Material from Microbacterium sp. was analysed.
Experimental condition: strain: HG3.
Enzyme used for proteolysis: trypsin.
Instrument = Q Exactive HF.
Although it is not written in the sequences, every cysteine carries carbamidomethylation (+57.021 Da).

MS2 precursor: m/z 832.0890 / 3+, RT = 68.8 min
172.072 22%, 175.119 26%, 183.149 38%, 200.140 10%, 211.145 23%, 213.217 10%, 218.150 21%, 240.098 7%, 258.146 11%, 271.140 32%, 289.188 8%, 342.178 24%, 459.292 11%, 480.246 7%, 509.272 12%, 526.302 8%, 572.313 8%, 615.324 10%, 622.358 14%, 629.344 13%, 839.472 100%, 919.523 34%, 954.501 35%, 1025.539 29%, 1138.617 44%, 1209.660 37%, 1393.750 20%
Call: SGIPLGPDHEEEQSVSPIYGLAKA, 0.90
Modifications: none | Molecular formula: C110H172N28O38 | Theoretical neutral mass: 2493.2387 Da | Precursor error: +2.6 ppm | Intensity explained: 18% | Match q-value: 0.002 | Precursor neutral mass: 2493.245 Da
Interpreted peaks: 218.150 is y2, 289.188 is y3, 459.292 is y5, 919.523 is y9, 258.146 is b3, 622.358 is b7, 200.140 is y2-18